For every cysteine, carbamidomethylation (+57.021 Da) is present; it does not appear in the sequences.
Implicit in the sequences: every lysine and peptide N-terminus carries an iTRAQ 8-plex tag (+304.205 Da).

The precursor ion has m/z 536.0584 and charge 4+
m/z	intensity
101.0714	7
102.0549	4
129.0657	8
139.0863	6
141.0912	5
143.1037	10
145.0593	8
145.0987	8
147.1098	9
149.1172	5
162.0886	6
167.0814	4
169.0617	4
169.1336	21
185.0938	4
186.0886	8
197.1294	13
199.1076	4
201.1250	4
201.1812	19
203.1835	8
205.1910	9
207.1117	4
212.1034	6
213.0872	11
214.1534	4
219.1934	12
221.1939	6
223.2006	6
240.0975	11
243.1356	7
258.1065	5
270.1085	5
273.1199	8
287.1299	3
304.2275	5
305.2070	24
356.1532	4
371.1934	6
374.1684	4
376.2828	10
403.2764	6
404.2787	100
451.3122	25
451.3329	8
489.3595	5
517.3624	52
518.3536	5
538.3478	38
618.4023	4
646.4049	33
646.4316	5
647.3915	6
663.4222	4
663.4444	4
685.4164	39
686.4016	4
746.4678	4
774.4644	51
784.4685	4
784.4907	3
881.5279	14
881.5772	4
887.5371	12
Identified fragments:
- y(1) +K, 451.3122
- y(2) +S, 538.3478
- y(3) +F, 685.4164
- y(4) +V, 784.4907
- y(5) +P, 881.5279
- b(1) +V, 404.2787
- b(2) +L, 517.3624
- b(3) +E, 646.4049
- b(4) +Q, 774.4644
- b(5) +L, 887.5371
- a(1), 376.2828
- a(3), 618.4023
- a(4), 746.4678
- internal-SG, 145.0593
- internal-PV-CO, 169.1336
- internal-GQ, 186.0886
- internal-PV, 197.1294
- internal-TP, 199.1076
- internal-LS, 201.1250
- internal-EQ-H2O, 240.0975
- internal-LE, 243.1356
- internal-EQ, 258.1065
- internal-SGQ, 273.1199
- internal-GQT, 287.1299
- internal-LEQ, 371.1934
- internal-SGQT, 374.1684
- imm(Q), 101.0714
- imm(E), 102.0549
- tag ion, 305.2070
Matches: {"VLEQLSGQTPVFSK": "99%"}
PTMs: only the fixed ones; Precursor mass error: -14.4 ppm; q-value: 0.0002

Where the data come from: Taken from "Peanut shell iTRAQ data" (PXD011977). The sample material stems from Arachis hypogaea. Experimental condition: run type: fraction series; material: shell; extract: high-pH reversed-phase peptide fraction; itraq channels: mixed treatment conditions. Protease used: trypsin. Mass spectrometer used: TripleTOF 5600.